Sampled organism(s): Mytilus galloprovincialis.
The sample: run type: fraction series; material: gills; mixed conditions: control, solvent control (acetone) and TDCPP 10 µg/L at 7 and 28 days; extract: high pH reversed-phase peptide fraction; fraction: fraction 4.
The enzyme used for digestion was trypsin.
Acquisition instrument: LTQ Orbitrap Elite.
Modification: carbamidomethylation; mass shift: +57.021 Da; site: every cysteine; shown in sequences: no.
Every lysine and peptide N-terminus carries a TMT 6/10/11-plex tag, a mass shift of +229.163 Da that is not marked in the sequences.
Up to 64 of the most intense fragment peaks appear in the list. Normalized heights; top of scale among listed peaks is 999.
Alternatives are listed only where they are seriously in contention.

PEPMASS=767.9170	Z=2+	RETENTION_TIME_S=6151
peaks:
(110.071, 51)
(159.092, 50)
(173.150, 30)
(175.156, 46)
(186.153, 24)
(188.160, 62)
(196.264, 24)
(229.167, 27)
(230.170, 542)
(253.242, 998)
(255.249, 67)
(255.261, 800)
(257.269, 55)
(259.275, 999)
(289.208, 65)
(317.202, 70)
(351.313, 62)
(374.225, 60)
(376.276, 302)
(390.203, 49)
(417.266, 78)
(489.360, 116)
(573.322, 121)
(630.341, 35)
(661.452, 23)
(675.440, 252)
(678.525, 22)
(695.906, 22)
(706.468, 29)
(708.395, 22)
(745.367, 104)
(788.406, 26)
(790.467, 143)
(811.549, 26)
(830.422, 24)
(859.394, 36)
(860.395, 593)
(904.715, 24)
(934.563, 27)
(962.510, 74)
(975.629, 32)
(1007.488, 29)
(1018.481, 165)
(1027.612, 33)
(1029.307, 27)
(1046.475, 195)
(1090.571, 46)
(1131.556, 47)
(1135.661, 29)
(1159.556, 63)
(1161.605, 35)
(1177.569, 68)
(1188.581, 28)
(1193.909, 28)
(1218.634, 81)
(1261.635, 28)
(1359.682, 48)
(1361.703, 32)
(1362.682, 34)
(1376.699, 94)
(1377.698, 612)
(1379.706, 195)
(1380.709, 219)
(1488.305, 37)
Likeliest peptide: SGAQGDDWIK
P(correct): 99%
Also possible: -
Modifications: only the fixed ones; Calculated mass: 1533.8193 Da; Neutral mass: 1533.819 Da
Assignments:
y1 376.276
y2 489.360
y3 675.440
y4 790.467
y6 962.510
y7 1090.571
y8 1161.605
y9 1218.634
b1 317.202
b2 374.225
b4 573.322
b5 630.341
b6 745.367
b7 860.395
b8 1046.475
b9 1159.556
a1 289.208
a3 417.266
a8 1018.481
immonium W 159.092
cleaved tag 230.170